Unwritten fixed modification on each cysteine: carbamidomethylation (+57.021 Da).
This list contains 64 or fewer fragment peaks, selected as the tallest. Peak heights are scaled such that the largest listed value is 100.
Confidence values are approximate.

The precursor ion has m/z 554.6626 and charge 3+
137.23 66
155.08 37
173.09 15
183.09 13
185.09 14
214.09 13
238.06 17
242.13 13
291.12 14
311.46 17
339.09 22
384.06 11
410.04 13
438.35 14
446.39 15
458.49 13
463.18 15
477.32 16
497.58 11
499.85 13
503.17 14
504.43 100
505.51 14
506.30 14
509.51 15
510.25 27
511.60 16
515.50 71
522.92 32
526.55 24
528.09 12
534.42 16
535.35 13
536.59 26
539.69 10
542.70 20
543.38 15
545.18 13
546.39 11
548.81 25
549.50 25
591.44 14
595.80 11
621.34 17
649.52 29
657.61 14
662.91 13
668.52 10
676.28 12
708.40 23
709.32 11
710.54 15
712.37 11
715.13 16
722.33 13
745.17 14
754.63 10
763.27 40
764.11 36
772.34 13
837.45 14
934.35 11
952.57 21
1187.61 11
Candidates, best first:
* K(+8)PLQVK(+8)DESSAATK(+8)K(+8) - 0.99
Modifications: a heavy SILAC label on K1, a heavy SILAC label on K6, a heavy SILAC label on K14 and a heavy SILAC label on K15
Molecular formula: C46[13C]24H124N12[15N]8O24
Monoisotopic mass: 1660.9665 Da
Precursor mass error: -0.3 ppm
Matched intensity: 34%
Bond coverage: 12 of 14
Organism: Homo sapiens
Stretches of unproven order: L3-Q4, A12-T13
Fragment assignments:
- y1-H2O, 137.23
- y1, 155.08
- y2, 291.12
- y6++, 311.46
- y4-NH3, 446.39
- y4, 463.18
- y14+++, 509.51
- y5, 534.42
- y10++, 545.18
- parent-H2O+++, 548.81
- b11-H2O++, 591.44
- y6, 621.34
- y7, 708.40
- y7 isotope, 709.32
- b6, 710.54
- y13++, 715.13
- b14++ or y14-H2O++, 754.63
- y14++, 763.27
- y8, 837.45
- y9, 952.57
- y11, 1187.61

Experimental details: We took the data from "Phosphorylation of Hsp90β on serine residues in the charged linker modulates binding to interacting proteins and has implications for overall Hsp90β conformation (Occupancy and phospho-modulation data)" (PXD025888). Sample source (organism): Homo sapiens. Data acquired on Orbitrap Fusion. The fragment scans are low resolution (about ±0.5 m/z).